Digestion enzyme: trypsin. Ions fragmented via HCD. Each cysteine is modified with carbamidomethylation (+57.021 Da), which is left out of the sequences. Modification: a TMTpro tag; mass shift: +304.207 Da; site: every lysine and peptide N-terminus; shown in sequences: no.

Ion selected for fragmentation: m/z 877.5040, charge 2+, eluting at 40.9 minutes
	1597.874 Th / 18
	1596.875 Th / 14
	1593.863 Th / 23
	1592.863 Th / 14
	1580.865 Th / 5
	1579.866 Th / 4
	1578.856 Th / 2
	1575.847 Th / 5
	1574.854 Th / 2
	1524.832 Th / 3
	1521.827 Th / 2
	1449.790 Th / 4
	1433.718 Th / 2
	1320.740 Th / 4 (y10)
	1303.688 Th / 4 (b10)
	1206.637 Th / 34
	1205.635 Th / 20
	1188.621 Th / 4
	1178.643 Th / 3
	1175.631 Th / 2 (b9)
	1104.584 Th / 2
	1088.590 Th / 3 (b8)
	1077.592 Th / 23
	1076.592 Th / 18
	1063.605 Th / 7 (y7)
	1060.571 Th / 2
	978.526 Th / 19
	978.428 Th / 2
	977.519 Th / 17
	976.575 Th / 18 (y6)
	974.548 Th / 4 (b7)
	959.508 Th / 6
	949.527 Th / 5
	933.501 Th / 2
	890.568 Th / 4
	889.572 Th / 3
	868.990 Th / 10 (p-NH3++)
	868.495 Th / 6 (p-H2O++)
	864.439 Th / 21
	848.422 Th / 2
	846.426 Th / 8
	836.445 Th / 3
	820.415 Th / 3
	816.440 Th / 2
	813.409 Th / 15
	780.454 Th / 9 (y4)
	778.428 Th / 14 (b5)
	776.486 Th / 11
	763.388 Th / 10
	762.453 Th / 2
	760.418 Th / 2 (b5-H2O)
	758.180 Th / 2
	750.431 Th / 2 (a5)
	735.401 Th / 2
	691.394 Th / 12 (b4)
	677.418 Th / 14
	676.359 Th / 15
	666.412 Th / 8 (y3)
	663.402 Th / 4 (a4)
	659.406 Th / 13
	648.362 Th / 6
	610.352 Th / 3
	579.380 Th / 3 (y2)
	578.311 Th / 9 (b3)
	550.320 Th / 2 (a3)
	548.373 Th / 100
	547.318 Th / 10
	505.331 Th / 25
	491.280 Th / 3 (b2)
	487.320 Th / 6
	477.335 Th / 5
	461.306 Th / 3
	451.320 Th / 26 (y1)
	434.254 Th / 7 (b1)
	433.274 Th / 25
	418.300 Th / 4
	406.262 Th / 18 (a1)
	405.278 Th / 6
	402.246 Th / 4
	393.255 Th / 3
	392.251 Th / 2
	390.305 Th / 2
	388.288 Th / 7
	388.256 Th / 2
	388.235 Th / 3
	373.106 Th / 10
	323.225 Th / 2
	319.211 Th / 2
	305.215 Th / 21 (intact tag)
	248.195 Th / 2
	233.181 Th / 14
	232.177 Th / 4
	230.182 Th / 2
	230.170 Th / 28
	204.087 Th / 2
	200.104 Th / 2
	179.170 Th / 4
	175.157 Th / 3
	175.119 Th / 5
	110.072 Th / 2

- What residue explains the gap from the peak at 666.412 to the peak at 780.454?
  A difference of 114.042 is observed; it matches asparagine (N), residue mass 114.043.

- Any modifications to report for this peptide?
  No modifications to list.

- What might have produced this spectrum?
  EGSLSPVNSQK
Reliability: 99%
Could also be: none close
Another precursor seems to contribute: QNESTIVEPK, 2+, precursor 877.00. Ions: 547.318: b2; 548.373: y2; 676.359: b3; 677.418: y3; 763.388: b4; 776.486: y4; 864.439: b5; 889.572: y5; 977.519: b6; 1076.592: b7; 1205.635: b8